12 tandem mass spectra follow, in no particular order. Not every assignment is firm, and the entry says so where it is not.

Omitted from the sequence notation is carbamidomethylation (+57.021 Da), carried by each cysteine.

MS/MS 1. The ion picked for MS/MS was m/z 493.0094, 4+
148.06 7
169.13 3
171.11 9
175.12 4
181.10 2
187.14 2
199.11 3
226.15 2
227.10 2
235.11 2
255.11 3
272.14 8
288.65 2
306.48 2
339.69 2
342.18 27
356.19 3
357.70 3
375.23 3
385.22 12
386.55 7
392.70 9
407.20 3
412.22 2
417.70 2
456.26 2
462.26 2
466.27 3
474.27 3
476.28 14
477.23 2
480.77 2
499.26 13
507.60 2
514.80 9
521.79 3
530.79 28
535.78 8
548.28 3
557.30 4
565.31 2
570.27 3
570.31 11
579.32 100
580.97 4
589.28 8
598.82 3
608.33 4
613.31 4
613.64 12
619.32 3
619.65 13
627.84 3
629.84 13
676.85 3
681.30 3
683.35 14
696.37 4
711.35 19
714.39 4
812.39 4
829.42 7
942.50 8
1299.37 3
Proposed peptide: LDRYYTPTISRERAVE
How sure: 98%
Other possibilities: none
Share of listed intensity explained: 60%
From protein: Proteasome subunit beta type-2 (Psmb2, Q9R1P3)
Peak labels:
148.06	y1+
474.27	y4+
530.79	y9++
579.32	y10++
386.55	y10+++
629.84	y11++
580.97	y14+++
619.32	y15+++
385.22	b3+
548.28	b4+
711.35	b5+
812.39	b6+
499.26	b12+++
456.26	y4-H2O+
829.42	y7-NH3+
942.50	y8-NH3+
521.79	y9-H2O++
570.31	y10-H2O++
683.35	a5+
171.11	int. AV
181.10	int. TP-H2O
199.11	int. TP
272.14	int. DR

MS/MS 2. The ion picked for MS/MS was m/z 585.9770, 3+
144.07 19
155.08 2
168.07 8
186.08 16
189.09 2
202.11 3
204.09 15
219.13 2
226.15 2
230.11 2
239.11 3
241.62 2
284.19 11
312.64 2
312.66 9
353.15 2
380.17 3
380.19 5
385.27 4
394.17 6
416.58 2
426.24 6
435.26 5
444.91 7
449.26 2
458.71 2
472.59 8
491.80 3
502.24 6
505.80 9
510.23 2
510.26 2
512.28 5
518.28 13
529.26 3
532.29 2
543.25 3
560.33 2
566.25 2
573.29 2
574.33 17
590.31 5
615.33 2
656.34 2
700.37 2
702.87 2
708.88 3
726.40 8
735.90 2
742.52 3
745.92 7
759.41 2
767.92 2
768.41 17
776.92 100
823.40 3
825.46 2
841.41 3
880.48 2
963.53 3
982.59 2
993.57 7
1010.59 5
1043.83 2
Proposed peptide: not identified

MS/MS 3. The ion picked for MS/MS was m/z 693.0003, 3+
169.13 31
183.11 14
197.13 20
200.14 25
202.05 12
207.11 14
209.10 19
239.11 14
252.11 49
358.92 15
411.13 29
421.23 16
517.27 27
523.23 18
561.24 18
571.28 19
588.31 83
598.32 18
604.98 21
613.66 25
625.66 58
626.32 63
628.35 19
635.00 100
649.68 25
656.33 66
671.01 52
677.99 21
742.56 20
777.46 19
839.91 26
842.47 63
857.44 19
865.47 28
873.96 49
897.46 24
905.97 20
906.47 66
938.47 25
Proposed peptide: no reliable match

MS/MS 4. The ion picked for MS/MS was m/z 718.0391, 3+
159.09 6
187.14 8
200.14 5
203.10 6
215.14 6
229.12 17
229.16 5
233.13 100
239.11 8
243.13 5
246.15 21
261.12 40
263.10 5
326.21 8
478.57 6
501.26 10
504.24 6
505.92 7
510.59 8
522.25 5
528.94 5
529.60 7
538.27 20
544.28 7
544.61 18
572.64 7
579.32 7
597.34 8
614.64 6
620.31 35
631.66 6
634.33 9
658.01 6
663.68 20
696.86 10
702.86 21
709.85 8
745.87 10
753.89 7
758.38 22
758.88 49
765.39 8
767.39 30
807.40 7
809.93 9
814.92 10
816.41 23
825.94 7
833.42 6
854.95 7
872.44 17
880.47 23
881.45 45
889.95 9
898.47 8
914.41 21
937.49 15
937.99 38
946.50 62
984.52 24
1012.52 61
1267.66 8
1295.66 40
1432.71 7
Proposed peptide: no reliable match

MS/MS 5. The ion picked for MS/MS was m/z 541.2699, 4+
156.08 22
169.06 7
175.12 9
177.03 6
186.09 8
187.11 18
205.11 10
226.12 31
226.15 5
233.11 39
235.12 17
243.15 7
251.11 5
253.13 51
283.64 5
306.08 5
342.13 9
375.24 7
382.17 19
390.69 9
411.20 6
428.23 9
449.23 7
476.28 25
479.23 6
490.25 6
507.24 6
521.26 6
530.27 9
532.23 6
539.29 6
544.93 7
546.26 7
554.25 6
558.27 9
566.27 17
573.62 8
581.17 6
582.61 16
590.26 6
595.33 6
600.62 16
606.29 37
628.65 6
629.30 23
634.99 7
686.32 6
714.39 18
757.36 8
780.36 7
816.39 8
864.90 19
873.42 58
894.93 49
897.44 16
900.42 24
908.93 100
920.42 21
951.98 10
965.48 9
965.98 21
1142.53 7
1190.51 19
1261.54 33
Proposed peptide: ANKNKPEDYQGGRTGEAIVD
How sure: 90%
Other possibilities: none
Share of listed intensity explained: 37%
From protein: Protein disulfide-isomerase A6 (Pdia6, Q922R8)
Peak labels:
233.11	y2+
186.09	b2+
428.23	b4+
897.44	b8+
449.23	b8++
873.42	b16++
582.61	b16+++
908.93	b17++
606.29	b17+++
965.48	b18++
169.06	b2-NH3+
411.20	b4-NH3+
539.29	b5-NH3+
864.90	b16-NH3++
900.42	b17-NH3++
342.13	int. PED

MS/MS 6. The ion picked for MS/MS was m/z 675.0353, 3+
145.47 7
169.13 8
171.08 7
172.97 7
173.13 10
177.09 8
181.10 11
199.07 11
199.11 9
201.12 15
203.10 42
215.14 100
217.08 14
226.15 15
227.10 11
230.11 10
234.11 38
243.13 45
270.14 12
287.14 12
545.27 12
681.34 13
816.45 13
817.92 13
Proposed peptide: no confident match

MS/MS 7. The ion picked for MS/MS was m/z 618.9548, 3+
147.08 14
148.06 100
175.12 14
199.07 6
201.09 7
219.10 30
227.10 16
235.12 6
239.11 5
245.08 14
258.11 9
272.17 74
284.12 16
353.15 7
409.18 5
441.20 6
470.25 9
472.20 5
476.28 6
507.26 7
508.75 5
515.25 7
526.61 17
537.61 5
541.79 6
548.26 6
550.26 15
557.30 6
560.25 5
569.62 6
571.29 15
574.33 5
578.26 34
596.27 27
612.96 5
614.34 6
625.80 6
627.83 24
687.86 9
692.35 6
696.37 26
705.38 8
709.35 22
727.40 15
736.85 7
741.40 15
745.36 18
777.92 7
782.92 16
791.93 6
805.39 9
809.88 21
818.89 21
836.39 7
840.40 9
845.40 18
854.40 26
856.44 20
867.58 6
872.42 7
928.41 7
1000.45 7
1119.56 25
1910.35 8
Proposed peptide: EDITHIYKHPEGSEAE
How sure: 90%
Other possibilities: none
Share of listed intensity explained: 46%
From protein: Protein-glutamine gamma-glutamyltransferase K (Tgm1, Q9JLF6)
Peak labels:
148.06	y1+
219.10	y2+
245.08	b2+
596.27	b5+
709.35	b6+
872.42	b7+
818.89	b14++
854.40	b15++
201.09	y2-H2O+
441.20	b4-H2O+
578.26	b5-H2O+
1119.56	b9-H2O+
745.36	b13-H2O++
809.88	b14-H2O++
845.40	b15-H2O++
227.10	int. PE
235.12	int. HP
239.11	int. TH
284.12	int. PEG

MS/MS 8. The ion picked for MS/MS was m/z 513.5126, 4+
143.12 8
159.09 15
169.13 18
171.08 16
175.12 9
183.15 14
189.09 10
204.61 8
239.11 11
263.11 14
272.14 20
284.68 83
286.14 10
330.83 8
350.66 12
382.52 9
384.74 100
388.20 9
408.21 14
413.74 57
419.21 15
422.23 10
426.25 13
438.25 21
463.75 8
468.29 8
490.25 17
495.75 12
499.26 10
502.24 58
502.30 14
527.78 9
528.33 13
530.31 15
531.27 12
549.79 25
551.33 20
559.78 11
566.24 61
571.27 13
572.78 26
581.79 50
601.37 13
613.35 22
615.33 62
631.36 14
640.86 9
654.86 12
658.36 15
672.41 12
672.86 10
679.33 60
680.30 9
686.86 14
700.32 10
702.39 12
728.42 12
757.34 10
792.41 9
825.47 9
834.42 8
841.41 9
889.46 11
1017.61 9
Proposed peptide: unknown

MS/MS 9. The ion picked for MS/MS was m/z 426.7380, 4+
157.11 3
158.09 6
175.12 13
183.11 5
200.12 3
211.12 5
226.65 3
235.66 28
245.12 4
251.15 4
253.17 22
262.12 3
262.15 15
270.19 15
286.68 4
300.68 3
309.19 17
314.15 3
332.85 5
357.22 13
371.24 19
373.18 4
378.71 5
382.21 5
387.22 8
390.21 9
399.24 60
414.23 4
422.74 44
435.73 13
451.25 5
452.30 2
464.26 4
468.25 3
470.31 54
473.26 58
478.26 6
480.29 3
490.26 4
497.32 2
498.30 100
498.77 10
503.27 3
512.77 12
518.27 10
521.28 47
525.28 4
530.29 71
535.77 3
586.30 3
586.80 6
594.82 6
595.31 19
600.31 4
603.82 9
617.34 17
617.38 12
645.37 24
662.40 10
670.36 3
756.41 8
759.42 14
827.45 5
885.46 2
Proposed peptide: no reliable match

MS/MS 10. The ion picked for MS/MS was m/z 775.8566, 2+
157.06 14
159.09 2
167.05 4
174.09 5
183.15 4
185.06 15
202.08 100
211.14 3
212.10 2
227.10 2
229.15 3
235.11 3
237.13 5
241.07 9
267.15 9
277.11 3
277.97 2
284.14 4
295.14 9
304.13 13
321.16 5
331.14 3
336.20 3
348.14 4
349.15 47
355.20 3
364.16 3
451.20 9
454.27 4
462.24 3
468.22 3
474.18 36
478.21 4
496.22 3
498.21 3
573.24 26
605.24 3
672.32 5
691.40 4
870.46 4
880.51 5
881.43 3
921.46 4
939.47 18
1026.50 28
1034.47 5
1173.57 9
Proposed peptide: no peptide assigned

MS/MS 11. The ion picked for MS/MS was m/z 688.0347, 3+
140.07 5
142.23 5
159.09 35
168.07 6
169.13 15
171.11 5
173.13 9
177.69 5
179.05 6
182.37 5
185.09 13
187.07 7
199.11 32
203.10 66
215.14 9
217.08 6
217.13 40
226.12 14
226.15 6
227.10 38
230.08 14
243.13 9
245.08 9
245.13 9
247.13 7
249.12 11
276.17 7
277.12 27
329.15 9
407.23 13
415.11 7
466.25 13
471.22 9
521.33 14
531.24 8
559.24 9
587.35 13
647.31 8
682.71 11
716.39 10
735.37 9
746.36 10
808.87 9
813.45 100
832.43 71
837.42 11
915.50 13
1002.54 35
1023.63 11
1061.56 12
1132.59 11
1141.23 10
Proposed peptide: no confident match

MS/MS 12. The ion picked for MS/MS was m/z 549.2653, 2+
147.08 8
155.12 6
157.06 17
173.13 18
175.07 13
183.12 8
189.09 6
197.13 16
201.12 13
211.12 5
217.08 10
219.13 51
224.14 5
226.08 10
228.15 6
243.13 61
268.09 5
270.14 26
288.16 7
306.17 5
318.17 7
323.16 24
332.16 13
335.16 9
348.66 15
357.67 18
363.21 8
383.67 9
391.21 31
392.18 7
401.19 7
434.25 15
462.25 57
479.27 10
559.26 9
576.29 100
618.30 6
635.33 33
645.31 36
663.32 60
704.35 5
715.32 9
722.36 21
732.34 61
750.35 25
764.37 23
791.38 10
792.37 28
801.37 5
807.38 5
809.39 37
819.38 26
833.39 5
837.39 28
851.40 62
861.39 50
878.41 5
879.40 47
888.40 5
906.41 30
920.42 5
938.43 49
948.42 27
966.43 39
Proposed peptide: unknown

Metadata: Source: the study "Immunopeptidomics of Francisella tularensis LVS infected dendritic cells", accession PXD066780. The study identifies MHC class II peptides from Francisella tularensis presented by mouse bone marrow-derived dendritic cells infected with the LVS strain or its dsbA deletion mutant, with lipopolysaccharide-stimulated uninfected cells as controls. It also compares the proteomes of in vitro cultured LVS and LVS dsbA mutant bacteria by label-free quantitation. Peptides analyzed as is, no protease digest. The peptides were measured on Q Exactive.